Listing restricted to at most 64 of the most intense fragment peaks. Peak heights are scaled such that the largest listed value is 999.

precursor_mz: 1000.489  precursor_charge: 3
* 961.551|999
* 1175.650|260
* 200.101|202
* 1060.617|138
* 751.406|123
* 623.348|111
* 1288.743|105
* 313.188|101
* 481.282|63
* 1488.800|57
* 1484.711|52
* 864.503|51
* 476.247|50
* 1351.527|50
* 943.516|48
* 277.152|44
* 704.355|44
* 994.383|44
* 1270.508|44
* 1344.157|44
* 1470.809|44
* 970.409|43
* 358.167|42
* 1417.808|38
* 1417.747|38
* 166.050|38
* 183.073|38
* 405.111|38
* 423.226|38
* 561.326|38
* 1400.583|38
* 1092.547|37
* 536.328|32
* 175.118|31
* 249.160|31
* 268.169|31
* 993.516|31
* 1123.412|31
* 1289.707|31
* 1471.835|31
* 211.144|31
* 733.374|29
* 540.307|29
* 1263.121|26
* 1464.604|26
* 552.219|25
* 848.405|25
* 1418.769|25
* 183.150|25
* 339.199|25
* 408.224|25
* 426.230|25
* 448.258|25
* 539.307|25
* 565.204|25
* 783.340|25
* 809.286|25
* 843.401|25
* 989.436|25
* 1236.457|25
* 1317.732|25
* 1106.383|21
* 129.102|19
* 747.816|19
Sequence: AQLYIDC[Carbamidomethyl]EKM[Oxidation]ENAELDVPIQSIFTR
Assignment confidence: almost certain
Lower-ranked matches: none
Elemental formula: C130H207N33O44S2
Calculated mass: 2998.4416 Da
Intensity explained: 70%
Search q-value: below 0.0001
Order not fixed by the main ion series: A1-Q2, I5-D6, C7-N12, I22-T24
Fragment ions: y1 175.118, b2-NH3 183.073, int. PI-CO 183.150, b2 200.101, int. PI 211.144, int. LY-CO 249.160, int. LY 277.152, b3 313.188, a4 448.258, b4 476.247, y8^2+ 481.282, y4 536.328, y5 623.348, b6 704.355, b12-NH3^2+ 747.816, y6 751.406, b13-NH3^2+ 783.340, y7 864.503, y8 961.551, b16^2+ 970.409, y9 1060.617, y10 1175.650, y11 1288.743, y22^2+ 1344.157, y12 1417.747, y13-H2O 1470.809, y13 1488.800

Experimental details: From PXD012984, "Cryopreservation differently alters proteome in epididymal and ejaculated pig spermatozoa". Biological source: Sus scrofa domesticus. Recorded for this sample: material: spermatozoa. The protease here was trypsin. Instrument of acquisition: TripleTOF 5600.